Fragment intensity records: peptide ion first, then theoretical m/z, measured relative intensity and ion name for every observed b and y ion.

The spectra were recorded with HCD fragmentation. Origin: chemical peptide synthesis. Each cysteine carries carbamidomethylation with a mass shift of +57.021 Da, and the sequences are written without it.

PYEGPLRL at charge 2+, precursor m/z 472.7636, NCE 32
132.1019	2	y1
261.1234	28	b2
288.2030	3	y2
390.1660	7	b3
447.1874	2	b4
498.3398	11	y4
555.3613	75	y5
684.4039	100	y6
847.4672	86	y7

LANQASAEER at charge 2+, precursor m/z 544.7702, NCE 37
175.1190	21	y1
185.1284	29	b2
299.1714	11	b3
304.1616	33	y2
427.2299	3	b4
433.2041	12	y3
504.2412	21	y4
591.2733	83	y5
662.3104	100	y6
790.3690	33	y7
904.4119	48	y8
975.4490	21	y9

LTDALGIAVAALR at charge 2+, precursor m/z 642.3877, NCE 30
175.1190	6	y1
215.1390	11	b2
288.2030	3	y2
330.1660	17	b3
359.2401	4	y3
401.2031	34	b4
430.2773	12	y4
514.2871	10	b5
529.3456	14	y5
571.3086	9	b6
600.3828	47	y6
684.3926	3	b7
713.4669	16	y7
755.4298	1	b8
770.4883	100	y8
883.5724	29	y9
954.6095	9	y10
1069.6365	21	y11
1170.6841	3	y12

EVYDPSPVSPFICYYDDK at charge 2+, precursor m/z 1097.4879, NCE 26
147.1128	3	y1
229.1183	25	b2
262.1397	7	y2
377.1667	11	y3
392.1816	6	b3
507.2086	33	b4
540.2300	14	y4
604.2613	5	b5
691.2933	21	b6
703.2933	14	y5
752.3448	35	y12(2+)
795.8609	5	y13(2+)
844.3873	100	y14(2+)
863.3240	36	y6
887.4146	19	b8
901.9008	29	y15(2+)
974.4465	19	b9
976.4081	8	y7
983.4324	24	y16(2+)
1123.4764	3	y8
1218.5677	3	b11
1220.5293	48	y9
1307.5613	44	y10
1331.6519	8	b12
1406.6296	3	y11
1491.6825	2	b13
1503.6825	42	y12
1590.7145	6	y13
1687.7672	22	y14
1802.7942	3	y15

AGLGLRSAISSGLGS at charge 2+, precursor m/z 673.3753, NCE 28
106.0499	6	y1
129.0659	1	b2
163.0713	25	y2
242.1499	15	b3
276.1554	12	y3
299.1714	6	b4
333.1768	16	y4
363.7165	2	b8(2+)
412.2554	4	b5
420.2089	11	y5
420.2585	3	b9(2+)
463.7745	7	b10(2+)
507.2409	18	y6
535.8013	49	b12(2+)
568.3566	12	b6
592.3433	22	b13(2+)
609.3461	1	y13(2+)
620.3250	15	y7
620.8541	17	b14(2+)
655.3886	13	b7
691.3621	1	y8
726.4257	27	b8
839.5098	79	b9
926.5418	24	b10
934.4952	7	y10
1013.5738	34	b11
1047.5793	4	y11
1070.5953	100	b12
1104.6007	11	y12
1183.6793	21	b13
1240.7008	1	b14

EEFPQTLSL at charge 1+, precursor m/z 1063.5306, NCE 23
406.1609	2	b3
433.2657	1	y4
503.2137	1	b4
631.2722	8	b5
658.3770	100	y6
732.3199	18	b6
805.4454	30	y7
845.4039	70	b7
932.4360	22	b8

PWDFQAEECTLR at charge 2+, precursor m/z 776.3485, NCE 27
175.1190	16	y1
284.1393	64	b2
288.2030	4	y2
389.2507	4	y3
399.1663	80	b3
546.2347	24	b4
549.2814	16	y4
674.2933	20	b5
678.3239	20	y5
727.8221	8	y11(2+)
745.3304	8	b6
807.3665	40	y6
874.3730	4	b7
878.4036	88	y7
1006.4622	52	y8
1153.5306	52	y9
1268.5576	100	y10
1454.6368	16	y11

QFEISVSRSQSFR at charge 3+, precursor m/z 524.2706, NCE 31
175.1190	3	y1
276.1343	2	b2
405.1768	1	b3
434.2252	10	y7(2+)
483.7594	12	y8(2+)
518.2609	100	b4
527.2755	80	y9(2+)
583.8174	34	y10(2+)
624.3100	2	y5
648.3387	40	y11(2+)
721.8730	9	y12(2+)

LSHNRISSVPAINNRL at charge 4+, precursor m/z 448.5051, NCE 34
132.1019	23	y1
201.1234	6	b2
288.2030	3	y2
304.6668	5	b5(2+)
315.1901	2	y5(2+)
338.1823	2	b3
361.2088	5	b6(2+)
399.2350	5	y7(2+)
402.2459	15	y3
404.7249	9	b7(2+)
448.2408	47	b8(2+)
452.2252	1	b4
497.7751	37	b9(2+)
516.2889	100	y4
546.3015	12	b10(2+)
581.8200	4	b11(2+)
608.3263	4	b5
629.3729	21	y5
700.4100	8	y6
797.4628	5	y7
808.4424	2	b7
895.4744	9	b8
994.5428	20	b9
1162.6327	1	b11